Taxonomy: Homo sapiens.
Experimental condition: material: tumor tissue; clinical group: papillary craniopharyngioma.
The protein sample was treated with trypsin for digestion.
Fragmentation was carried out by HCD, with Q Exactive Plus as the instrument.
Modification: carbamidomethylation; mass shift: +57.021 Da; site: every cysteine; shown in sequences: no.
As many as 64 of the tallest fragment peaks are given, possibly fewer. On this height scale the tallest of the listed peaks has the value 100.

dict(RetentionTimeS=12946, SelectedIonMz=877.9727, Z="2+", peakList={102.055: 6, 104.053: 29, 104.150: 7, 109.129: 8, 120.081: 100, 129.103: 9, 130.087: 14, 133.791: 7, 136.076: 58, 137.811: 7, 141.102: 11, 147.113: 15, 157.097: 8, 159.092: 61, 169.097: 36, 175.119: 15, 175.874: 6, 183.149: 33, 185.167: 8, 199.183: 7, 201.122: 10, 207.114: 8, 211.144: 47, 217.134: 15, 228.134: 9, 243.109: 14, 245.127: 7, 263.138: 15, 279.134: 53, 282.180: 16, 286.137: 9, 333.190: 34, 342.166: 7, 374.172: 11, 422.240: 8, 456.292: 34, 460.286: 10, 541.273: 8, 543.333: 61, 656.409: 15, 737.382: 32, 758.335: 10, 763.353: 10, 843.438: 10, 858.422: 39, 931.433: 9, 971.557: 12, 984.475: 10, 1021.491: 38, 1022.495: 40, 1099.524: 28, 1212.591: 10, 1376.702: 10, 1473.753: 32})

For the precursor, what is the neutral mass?
1753.931 Da, from (m/z − 1.00728) × 2.

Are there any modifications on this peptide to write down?
No, nothing to report.

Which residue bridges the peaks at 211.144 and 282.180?
A residue mass of 71.037, that of alanine (A), matches the observed gap of 71.036.

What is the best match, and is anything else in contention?
  LPAPFEESLDLPLWK (99%)

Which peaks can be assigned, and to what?
y1: 147.113
y2: 333.190
y4: 543.333
y5: 656.409
y8: 971.557
y11: 1376.702
y12: 1473.753
y12^2: 737.382
b2: 211.144
b3: 282.180
b10: 1099.524
y1-H2O: 129.103
y1-NH3: 130.087
a2: 183.149
int(PA-CO): 141.102
int(PA): 169.097
int(SL): 201.122
int(PF-CO): 217.134
int(PF): 245.127
int(PFE): 374.172
Imm-E: 102.055
Imm-F: 120.081
Imm-W: 159.092